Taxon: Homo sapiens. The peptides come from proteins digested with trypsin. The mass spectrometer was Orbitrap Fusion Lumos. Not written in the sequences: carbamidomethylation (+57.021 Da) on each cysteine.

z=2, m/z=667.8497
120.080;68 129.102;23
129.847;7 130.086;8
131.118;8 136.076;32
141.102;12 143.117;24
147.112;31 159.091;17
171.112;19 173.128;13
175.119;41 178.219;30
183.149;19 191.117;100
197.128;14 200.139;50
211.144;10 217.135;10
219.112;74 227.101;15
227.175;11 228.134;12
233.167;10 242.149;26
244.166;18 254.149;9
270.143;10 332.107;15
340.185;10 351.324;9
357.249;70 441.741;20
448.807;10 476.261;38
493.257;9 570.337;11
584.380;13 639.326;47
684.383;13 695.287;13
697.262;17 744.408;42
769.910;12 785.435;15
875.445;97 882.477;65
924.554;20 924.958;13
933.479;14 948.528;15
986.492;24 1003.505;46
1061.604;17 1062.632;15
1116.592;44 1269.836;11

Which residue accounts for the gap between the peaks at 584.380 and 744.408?
The step is 160.028; cysteine (C) with carbamidomethylation has residue mass 160.031 and matches it.

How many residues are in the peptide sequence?
11 residues long.

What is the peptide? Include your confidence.
AFLQMCNLPIK
ID confidence: 0.99

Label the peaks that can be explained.
imm F at 120.080, y1-H2O at 129.102, y1-NH3 at 130.086, y1 at 147.112, internal LP-CO at 183.149, a2 at 191.117, internal NL-CO at 200.139, internal LP at 211.144, b2 at 219.112, internal NL at 228.134, internal LQ at 242.149, y3 at 357.249, y5 at 584.380, y6 at 744.408, y7 at 875.445, y8-NH3 at 986.492, y8 at 1003.505, y9 at 1116.592

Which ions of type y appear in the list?
y1, y3, y5, y6, y7, y8 and y9.

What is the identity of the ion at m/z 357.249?
Peak m/z 357.249 -> y3: the last 3 residues (PIK), charge 1+.

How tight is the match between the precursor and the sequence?
Using the theoretical m/z of 667.8516, one obtains an error of -2.8 ppm.

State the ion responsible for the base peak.
The annotation at m/z 191.117 is a2, which stands for the first 2 residues (AF), charge 1+, minus CO.